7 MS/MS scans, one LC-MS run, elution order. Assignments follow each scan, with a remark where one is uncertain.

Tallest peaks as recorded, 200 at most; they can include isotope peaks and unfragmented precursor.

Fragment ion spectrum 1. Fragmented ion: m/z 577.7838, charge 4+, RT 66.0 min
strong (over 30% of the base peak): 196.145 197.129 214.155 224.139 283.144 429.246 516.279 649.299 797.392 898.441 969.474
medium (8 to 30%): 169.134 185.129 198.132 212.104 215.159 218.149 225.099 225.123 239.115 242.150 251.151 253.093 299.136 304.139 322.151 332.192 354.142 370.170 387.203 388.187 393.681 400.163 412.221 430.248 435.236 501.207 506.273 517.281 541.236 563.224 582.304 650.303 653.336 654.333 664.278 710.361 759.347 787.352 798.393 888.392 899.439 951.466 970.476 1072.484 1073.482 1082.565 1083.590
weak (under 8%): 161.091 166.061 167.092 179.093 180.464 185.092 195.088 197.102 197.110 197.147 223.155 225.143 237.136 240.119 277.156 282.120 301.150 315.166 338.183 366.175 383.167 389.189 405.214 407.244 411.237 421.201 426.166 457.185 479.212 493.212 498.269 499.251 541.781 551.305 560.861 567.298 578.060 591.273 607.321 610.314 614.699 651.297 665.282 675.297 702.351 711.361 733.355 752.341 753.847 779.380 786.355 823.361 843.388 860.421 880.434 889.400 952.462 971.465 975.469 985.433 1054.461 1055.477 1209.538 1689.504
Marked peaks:
| m/z | ion |
|---|---|
| 218.149 | y2 +AK |
| 332.192 | y3 +N |
| 429.246 | y4 +P |
| 516.279 | y5 +S |
| 653.336 | y6 +H |
| 710.361 | y7 +G |
| 797.392 | y8 +S |
| 898.441 | y9 +T |
| 969.474 | y10 +A |
| 1082.565 | y11 +L |
| 541.781 | y11^2 |
| 610.314 | y12^2 +H |
| 702.351 | y14^2 +PS |
| 242.150 | b2 +QL |
| 405.214 | b3 +Y |
| 315.166 | y3-NH3 |
| 411.237 | y4-H2O |
| 412.221 | y4-NH3 |
| 498.269 | y5-H2O |
| 499.251 | y5-NH3 |
| 779.380 | y8-H2O |
| 880.434 | y9-H2O |
| 951.466 | y10-H2O |
| 224.139 | b2-H2O |
| 225.123 | b2-NH3 |
| 387.203 | b3-H2O |
| 388.187 | b3-NH3 |
| 649.299 | b5-H2O |
| 786.355 | b6-H2O |
| 787.352 | b6-NH3 |
| 393.681 | b6-H2O^2 |
| 888.392 | b7-NH3 |
| 985.433 | b8-NH3 |
| 1072.484 | b9-NH3 |
| 1209.538 | b10-NH3 |
| 214.155 | a2 |
| 167.092 | int(GH-CO) |
| 185.092 | int(PS) |
| 185.129 | int(LA) |
| 195.088 | int(GH) |
| 197.102 | int(SH-CO) |
| 212.104 | int(PN) |
| 223.155 | int(HL-CO) |
| 225.099 | int(SH) |
| 239.115 | int(HT) |
| 251.151 | int(HL) |
| 253.093 | int(DH) |
| 277.156 | int(LY) |
| 282.120 | int(SGH) |
| 299.136 | int(SPN) |
| 304.139 | int(PSH-H2O) |
| 322.151 | int(PSH) |
| 338.183 | int(SHL) |
| 354.142 | int(DHT) |
| 370.170 | int(SPNA) |
| 383.167 | int(TSGH) |
| 400.163 | int(FDH) |
| 426.166 | int(YFD) |
| 435.236 | int(PSHL) |
| 501.207 | int(FDHT) |
| 506.273 | int(PSHLA) |
| 563.224 | int(YFDH) |
| 607.321 | int(PSHLAT) |
| 215.159 | a2 13C |
| 225.143 | b2-H2O 13C |
| 240.119 | int(HT) 13C |
| 389.189 | b3-NH3 13C |
| 430.248 | y4 13C |
| 517.281 | y5 13C |
| 650.303 | b5-H2O 13C |
| 711.361 | y7 13C |
| 798.393 | y8 13C |
| 889.400 | b7-NH3 13C |
| 899.439 | y9 13C |
| 952.462 | y10-H2O 13C |
| 970.476 | y10 13C |
| 1073.482 | b9-NH3 13C |
Likeliest peptide: QLYFDHTPSHLATSGHSPNAK
Match confidence: very strong
Other candidates: none close
Modifications: none
Chemical formula: C102H150N30O32
Theoretical neutral mass: 2307.1032 Da
Bond coverage: 14 of 20
Protein: Uncharacterized protein (LtaPh_3007200, A0A640KLP6)
Protein's organism: Leishmania tarentolae
Measured neutral mass: 2307.106 Da

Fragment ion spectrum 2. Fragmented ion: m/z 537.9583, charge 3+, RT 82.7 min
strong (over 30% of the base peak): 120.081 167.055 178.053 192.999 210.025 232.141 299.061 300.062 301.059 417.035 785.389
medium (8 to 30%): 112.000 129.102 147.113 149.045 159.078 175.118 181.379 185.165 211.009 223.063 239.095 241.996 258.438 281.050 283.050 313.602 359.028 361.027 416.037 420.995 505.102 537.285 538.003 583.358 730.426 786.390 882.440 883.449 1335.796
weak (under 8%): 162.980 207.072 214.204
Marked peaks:
| m/z | ion |
|---|---|
| 175.118 | y1 +R |
| 232.141 | y2 +G |
| 785.389 | y7 |
| 882.440 | y8 +P |
| 583.358 | b5 |
| 730.426 | b6 +F |
| 120.081 | immonium F |
| 786.390 | y7 13C |
| 883.449 | y8 13C |
Likeliest peptide: NKQVLFPPNNLDGR
Match confidence: strong
Other candidates: none close
Modifications: none
Chemical formula: C71H114N22O21
Theoretical neutral mass: 1610.8529 Da
Bond coverage: 5 of 13
Protein: Uncharacterized protein (LtaPh_3120600, A0A640KP81)
Protein's organism: Leishmania tarentolae
Measured neutral mass: 1610.853 Da

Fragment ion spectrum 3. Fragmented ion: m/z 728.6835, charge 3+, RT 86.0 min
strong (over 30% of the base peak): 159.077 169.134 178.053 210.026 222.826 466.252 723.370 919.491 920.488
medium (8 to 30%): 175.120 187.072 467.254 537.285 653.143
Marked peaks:
| m/z | ion |
|---|---|
| 175.120 | y1 +R |
| 466.252 | y4 +GPH |
| 537.285 | y5 +A |
| 723.370 | y6 +W |
| 919.491 | y8 +PV |
| 159.077 | b2 +TG |
| 187.072 | int(GE) |
| 467.254 | y4 13C |
| 920.488 | y8 13C |
Likeliest peptide: TGEPVQQYSQM[+15.9949]PVWAGPHR
Match confidence: strong
Other candidates: none close
Modifications: oxidation on M11
Chemical formula: C96H142N28O29S
Theoretical neutral mass: 2183.0218 Da
Bond coverage: 6 of 18
Protein: Chromosome passenger complex (CPC) protein INCENP N terminal (LtaPh_3539500, A0A640KUY9)
Protein's organism: Leishmania tarentolae
Measured neutral mass: 2183.029 Da

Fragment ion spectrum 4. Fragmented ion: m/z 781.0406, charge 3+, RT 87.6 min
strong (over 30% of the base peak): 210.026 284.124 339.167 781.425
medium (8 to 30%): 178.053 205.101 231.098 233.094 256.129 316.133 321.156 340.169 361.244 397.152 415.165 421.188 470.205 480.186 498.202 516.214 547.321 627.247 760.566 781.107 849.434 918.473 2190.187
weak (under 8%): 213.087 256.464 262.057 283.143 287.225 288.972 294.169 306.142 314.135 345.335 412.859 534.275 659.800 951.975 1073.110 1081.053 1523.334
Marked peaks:
| m/z | ion |
|---|---|
| 918.473 | y8 |
| 284.124 | b3 +[-17.0265]-QAT |
| 415.165 | b4 +M |
| 516.214 | b5 +T |
| 397.152 | b4-H2O |
| 498.202 | b5-H2O |
| 627.247 | b6-H2O |
| 256.129 | a3 |
Likeliest peptide: [-17.0265]-QATMTETPTWHRPLQC[+57.0215]SSVK
Match confidence: weak
Other candidates: none close
Measured neutral mass: 2340.100 Da

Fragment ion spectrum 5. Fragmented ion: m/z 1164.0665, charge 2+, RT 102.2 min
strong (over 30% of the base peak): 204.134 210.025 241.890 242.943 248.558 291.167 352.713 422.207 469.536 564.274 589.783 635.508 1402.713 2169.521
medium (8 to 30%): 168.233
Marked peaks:
| m/z | ion |
|---|---|
| 204.134 | y2 +GK |
| 291.167 | y3 +S |
| 422.207 | y4 +M |
| 564.274 | y6 +AA |
Likeliest peptide: FYQHRPSLASVDTFNAAMSGK
Match confidence: weak
Other candidates: none close
Measured neutral mass: 2326.118 Da

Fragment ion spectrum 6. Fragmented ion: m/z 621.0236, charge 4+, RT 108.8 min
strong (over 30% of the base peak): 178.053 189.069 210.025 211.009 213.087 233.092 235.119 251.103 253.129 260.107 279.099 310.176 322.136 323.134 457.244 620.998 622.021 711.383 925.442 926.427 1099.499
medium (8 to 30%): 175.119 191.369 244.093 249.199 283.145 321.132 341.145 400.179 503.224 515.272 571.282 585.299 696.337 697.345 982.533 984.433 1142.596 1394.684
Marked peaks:
| m/z | ion |
|---|---|
| 310.176 | y2 +YK |
| 457.244 | y3 +F |
| 585.299 | y4 +Q |
| 925.442 | y7 +PDQ |
| 279.099 | b2 +YD |
| 696.337 | y5-NH3 |
| 341.145 | b5-H2O^2 |
| 251.103 | a2 |
Likeliest peptide: YDPHWEC[+57.0215]NAHFVPDQQFYK
Match confidence: strong
Other candidates: none close
Modifications: carbamidomethylation on C7
Chemical formula: C115H149N29O32S
Theoretical neutral mass: 2480.0644 Da
Bond coverage: 5 of 18
Protein: Uncharacterized protein (LtaPh_3307201, A0A640KRR6)
Protein's organism: Leishmania tarentolae
Measured neutral mass: 2480.065 Da

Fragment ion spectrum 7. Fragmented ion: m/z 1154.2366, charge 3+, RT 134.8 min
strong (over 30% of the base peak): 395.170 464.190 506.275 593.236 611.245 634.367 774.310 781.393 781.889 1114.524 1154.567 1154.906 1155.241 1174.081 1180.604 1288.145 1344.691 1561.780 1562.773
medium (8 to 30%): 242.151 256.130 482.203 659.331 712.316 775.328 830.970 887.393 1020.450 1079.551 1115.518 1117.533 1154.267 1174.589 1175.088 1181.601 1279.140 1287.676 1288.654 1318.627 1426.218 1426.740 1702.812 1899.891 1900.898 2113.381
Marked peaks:
| m/z | ion |
|---|---|
| 506.275 | y4 |
| 634.367 | y5 +K |
| 1079.551 | y9 |
| 1180.604 | y10 +T |
| 659.331 | y11^2 +H |
| 1561.780 | y13 +PF |
| 781.393 | y13^2 |
| 1117.533 | y19^2 |
| 1174.081 | y20^2 +L |
| 395.170 | b3 +[-17.0265]-QPW |
| 482.203 | b4 +S |
| 611.245 | b5 +E |
| 774.310 | b6 +Y |
| 887.393 | b7 +I |
| 1114.524 | b9 +NL |
| 1899.891 | b16 |
| 1279.140 | y22-NH3^2 |
| 464.190 | b4-H2O |
| 593.236 | b5-H2O |
| 781.889 | y13^2 13C |
| 1115.518 | b9 13C |
| 1174.589 | y20^2 13C |
| 1175.088 | y20^2 13C2 |
| 1181.601 | y10 13C |
| 1562.773 | y13 13C |
| 1900.898 | b16 13C |
Likeliest peptide: [-17.0265]-QPWSEYINLLTKEDAQPFHTTSQEKPAYR
Match confidence: strong
Other candidates: none close
Modifications: cyclisation to pyroglutamate on the N-terminus
Chemical formula: C157H230N40O49
Theoretical neutral mass: 3459.6735 Da
Bond coverage: 13 of 28
Protein: Mitochondrial ribosomal protein S18 (LtaPh_3623400, A0A640KWC9)
Protein's organism: Leishmania tarentolae
Measured neutral mass: 3459.688 Da

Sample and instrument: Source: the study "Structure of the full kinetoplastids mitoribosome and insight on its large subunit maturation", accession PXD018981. Species in the dataset: Leishmania tarentolae and Trypanosoma cruzi cruzi. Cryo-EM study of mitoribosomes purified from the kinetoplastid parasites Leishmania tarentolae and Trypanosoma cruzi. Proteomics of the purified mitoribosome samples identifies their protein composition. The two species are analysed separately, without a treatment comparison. Enzymatic digestion was performed using trypsin. Data were collected on Q Exactive.